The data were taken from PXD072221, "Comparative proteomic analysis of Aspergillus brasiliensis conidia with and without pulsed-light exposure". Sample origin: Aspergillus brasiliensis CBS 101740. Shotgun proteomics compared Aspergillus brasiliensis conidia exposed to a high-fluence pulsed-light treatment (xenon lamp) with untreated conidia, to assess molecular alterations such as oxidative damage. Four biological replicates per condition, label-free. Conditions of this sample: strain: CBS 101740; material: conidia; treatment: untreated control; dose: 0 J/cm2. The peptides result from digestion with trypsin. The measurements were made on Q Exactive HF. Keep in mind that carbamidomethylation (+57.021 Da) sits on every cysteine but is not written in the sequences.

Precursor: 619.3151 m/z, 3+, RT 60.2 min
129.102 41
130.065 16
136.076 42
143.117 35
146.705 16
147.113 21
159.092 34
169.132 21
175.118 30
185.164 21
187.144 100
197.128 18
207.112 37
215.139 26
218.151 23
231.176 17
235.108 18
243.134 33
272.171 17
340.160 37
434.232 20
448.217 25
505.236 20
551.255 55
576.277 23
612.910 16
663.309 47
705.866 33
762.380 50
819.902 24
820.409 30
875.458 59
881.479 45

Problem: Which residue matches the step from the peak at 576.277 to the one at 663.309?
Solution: A gap of 87.032 fits serine (S), residue mass 87.032.

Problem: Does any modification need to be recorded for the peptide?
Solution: No, nothing to report.

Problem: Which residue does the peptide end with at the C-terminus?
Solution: Lysine, i.e. K.

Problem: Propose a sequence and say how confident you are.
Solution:
  FSPNPQNPVIVSAGWDK | 0.99

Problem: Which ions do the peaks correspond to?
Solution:
mz,ion
129.102,y1-H2O
147.113,y1
159.092,W immonium
207.112,a2
235.108,b2
340.160,internal NPQ
448.217,y3
505.236,y4
551.255,internal PNPQN
576.277,y5
663.309,y6
705.866,y13++
762.380,y7
875.458,y8

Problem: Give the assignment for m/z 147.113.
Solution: The peak at m/z 147.113 is y1: the last residue (K), charge 1+.

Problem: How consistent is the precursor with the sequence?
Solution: Calculated m/z: 619.3161; error: -1.6 ppm.

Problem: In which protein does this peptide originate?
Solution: Uncharacterized protein (ASPBRDRAFT_39823, A0A1L9USF9), residues 156 to 172.